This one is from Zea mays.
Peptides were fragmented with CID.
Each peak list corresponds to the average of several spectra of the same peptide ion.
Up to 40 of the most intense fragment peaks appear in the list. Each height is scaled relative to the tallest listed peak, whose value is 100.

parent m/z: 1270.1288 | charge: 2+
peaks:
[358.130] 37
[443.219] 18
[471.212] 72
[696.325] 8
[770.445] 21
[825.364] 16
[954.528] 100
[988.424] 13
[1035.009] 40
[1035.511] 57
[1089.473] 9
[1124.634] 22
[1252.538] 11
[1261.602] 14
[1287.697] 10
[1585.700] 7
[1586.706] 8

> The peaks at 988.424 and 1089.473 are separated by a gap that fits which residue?
The residue mass of threonine (T) is 101.048, which matches the gap of 101.049.

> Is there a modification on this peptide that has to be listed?
No, none to report.

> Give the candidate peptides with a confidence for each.
NQDIPQEYTYYGIPSPWLQVK
Conf.: 99%
Next best: none

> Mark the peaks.
y8+ 954.528
b4+ 471.212
y17++ M+1 1035.511
y17++ 1035.009
b3+ 358.130
y10+ 1124.634
y6+ 770.445
a4+ 443.219
b7+ 825.364
prec-NH3++ 1261.602
b8+ 988.424
b10+ 1252.538
y11+ 1287.697
b9+ 1089.473
b13+ M+1 1586.706
b6+ 696.325
b13+ 1585.700

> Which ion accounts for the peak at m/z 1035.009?
Ion: y17++. m/z: 1035.009. Corresponds to the last 17 residues (PQEYTYYGIPSPWLQVK), charge 2+.

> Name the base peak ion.
m/z 954.528 is due to y8+, that is, the last 8 residues (PSPWLQVK), charge 1+.

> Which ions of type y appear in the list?
y6, y8, y10, y11 and y17.

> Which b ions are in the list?
b3, b4, b6, b7, b8, b9, b10 and b13.